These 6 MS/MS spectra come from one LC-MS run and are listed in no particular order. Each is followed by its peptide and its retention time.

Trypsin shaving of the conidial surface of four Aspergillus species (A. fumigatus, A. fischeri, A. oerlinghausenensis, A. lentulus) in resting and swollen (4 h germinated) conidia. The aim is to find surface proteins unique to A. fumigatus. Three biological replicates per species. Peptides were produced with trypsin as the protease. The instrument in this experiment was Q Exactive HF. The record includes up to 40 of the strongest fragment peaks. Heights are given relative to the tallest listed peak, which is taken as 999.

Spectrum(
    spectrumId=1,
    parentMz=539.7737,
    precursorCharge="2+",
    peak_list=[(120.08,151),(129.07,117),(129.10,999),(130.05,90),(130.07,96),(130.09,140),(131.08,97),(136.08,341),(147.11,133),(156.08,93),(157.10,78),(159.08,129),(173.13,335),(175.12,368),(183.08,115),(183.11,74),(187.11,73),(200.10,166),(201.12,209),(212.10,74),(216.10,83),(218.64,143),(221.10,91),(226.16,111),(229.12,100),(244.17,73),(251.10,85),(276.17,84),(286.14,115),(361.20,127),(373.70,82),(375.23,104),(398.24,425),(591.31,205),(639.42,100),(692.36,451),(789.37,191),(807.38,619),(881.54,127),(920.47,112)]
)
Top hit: ASIDTSEVTR
Certainty: very high, 99%
Fragment assignments: y7 (807.38) | y6 (692.36) | y1 (175.12) | y5 (591.31) | y7-H2O (789.37) | b2 (159.08) | y8 (920.47) | y3 (375.23) | a2 (131.08) | y2 (276.17) | a3 (244.17)
Recorded at 28.9 min

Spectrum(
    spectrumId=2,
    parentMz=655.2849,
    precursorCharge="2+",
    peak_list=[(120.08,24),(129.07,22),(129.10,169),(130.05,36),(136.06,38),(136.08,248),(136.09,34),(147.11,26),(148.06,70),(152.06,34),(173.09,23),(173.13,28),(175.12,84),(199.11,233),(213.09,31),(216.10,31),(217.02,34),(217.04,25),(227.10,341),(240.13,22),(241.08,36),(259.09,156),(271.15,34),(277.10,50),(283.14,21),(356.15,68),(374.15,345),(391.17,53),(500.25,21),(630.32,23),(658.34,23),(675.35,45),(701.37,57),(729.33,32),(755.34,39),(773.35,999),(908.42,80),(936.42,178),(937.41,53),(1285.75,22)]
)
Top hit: GGRATGGTDYPEE
Certainty: very high, 99%
Fragment assignments: b9 (773.35) | y3 (374.15) | internal-PE (227.10) | Y immonium (136.08) | internal-PE-CO (199.11) | b10 (936.42) | y2-H2O (259.09) | a10 (908.42) | y1 (148.06) | y3-H2O (356.15) | y2 (277.10) | b9-H2O (755.34) | y1-H2O (130.05) | b3 (271.15) | internal-TGG (216.10) | internal-AT (173.09) | b8 (658.34) | b6 (500.25)
Recorded at 24.7 min

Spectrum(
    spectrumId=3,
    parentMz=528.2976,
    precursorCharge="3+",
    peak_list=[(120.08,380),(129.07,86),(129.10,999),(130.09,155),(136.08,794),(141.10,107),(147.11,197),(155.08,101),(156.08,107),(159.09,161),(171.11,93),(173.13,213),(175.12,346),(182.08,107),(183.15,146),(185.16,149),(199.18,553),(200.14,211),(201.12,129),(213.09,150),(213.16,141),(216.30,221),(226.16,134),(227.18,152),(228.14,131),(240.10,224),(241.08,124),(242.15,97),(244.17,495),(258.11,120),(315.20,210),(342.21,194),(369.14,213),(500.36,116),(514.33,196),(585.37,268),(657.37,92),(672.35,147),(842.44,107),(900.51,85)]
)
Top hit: LLQEQADSLAAKAPK
Certainty: very high, 99%
Fragment assignments: y1-H2O (129.10) | a2 (199.18) | y2 (244.17) | y6 (585.37) | y3 (315.20) | y1 (147.11) | y5 (514.33) | internal-AAKA (342.21) | y1-NH3 (130.09) | b2 (227.18) | y2-H2O (226.16) | y9 (900.51)
Recorded at 41.9 min

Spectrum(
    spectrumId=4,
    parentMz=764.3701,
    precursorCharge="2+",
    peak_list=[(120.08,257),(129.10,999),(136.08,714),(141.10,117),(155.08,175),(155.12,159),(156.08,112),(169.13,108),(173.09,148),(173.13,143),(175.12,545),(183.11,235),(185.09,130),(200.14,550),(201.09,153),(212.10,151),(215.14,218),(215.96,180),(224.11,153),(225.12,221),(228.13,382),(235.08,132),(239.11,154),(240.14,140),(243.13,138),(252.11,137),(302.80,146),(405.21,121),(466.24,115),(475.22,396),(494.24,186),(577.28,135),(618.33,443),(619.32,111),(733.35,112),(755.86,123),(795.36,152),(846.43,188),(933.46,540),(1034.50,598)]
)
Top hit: [Acetyl]-SLNHTSLDAAATER
Certainty: very high, 99%
Fragment assignments: y10 (1034.50) | y1 (175.12) | y9 (933.46) | y6 (618.33) | b2-H2O (225.12) | a2 (215.14) | y8 (846.43) | b4 (494.24) | b2 (243.13) | b5-H2O (577.28) | parent-NH3++ (755.86) | y3 (405.21) | a4 (466.24) | y7 (733.35)
Recorded at 40.9 min

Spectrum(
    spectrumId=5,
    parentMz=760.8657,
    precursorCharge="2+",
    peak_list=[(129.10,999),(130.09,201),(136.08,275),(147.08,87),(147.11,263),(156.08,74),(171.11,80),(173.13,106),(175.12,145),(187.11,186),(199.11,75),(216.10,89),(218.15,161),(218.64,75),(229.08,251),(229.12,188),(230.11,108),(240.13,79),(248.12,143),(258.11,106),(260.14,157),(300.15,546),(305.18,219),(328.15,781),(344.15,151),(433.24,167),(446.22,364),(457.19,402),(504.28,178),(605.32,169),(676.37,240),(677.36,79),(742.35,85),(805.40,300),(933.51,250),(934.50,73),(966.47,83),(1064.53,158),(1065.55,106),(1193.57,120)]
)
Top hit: [Acetyl]-ADVEMKEATAGASAK
Certainty: very high, 99%
Fragment assignments: y1-H2O (129.10) | b3 (328.15) | a3 (300.15) | b4 (457.19) | y9 (805.40) | y1 (147.11) | b2 (229.08) | y8 (676.37) | y3 (305.18) | y1-NH3 (130.09) | internal-VE (229.12) | y6 (504.28) | y7 (605.32) | y5 (433.24) | y2 (218.15) | y11 (1064.53) | internal-MK (260.14) | internal-DVE (344.15) | y12 (1193.57) | internal-TAG (230.11) | internal-GAS (216.10)
Recorded at 37.4 min

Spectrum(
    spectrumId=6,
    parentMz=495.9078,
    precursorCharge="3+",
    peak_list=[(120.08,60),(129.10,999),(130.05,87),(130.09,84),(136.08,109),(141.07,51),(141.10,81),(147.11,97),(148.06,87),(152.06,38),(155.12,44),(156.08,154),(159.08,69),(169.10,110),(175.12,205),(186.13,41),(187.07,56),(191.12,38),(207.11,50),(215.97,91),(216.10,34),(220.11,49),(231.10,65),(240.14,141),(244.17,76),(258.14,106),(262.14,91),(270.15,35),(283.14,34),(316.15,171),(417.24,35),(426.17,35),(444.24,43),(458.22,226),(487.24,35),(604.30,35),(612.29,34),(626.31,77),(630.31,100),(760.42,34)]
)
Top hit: KEEAPATEGEKPAE
Certainty: very high, 99%
Fragment assignments: b4 (458.22) | y3 (316.15) | b2-H2O (240.14) | b2 (258.14) | y6 (630.31) | y1-H2O (130.05) | y1 (148.06) | b6 (626.31) | y4 (444.24) | internal-PAT (270.15)
Recorded at 21.9 min